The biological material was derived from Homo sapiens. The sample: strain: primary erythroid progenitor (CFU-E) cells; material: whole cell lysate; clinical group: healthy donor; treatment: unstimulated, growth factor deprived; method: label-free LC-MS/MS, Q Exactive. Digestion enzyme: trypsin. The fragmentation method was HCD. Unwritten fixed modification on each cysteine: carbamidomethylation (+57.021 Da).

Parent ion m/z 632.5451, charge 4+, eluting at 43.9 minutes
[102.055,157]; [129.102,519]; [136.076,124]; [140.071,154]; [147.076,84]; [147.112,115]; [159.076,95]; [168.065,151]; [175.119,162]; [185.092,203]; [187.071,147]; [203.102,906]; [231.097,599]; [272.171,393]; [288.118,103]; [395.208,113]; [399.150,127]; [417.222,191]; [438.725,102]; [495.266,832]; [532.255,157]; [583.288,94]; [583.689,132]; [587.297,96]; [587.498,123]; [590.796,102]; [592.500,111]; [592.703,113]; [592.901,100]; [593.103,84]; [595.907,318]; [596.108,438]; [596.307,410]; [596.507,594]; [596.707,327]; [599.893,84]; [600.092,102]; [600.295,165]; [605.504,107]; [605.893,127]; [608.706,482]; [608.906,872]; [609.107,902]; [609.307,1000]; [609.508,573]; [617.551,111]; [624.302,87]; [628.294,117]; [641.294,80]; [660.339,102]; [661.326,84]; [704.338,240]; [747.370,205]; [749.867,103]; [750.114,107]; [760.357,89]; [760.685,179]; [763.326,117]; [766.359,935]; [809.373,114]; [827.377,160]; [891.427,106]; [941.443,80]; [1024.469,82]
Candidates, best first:
  TEGETEVKKDEAGENYSKDQGGR | secure
Elemental formula: C102H163N31O44 | Precursor error: +1.7 ppm | Protein match: Spermatid perinuclear RNA-binding protein (STRBP, Q96SI9) | Measured neutral mass: 2526.151 Da | Order not shown by the fragments: T1-E2, T5-V7, D10-E11, A12-E14, Q20-G22
Fragment assignments: y21+++ = 766.36; a2 = 203.10; b2 = 231.10; y19+++ = 704.34; y7 = 747.37; y4 = 417.22; y1 = 175.12; y15++ = 827.38; y5 = 532.26; imm. E = 102.06; b4-H2O = 399.15; imm. Y = 136.08; precursor-NH3++++ = 628.29; y14++ = 763.33; b15++ = 809.37; y16++ = 891.43; b3 = 288.12; y6 = 660.34; y9 = 1024.47; y12++ = 641.29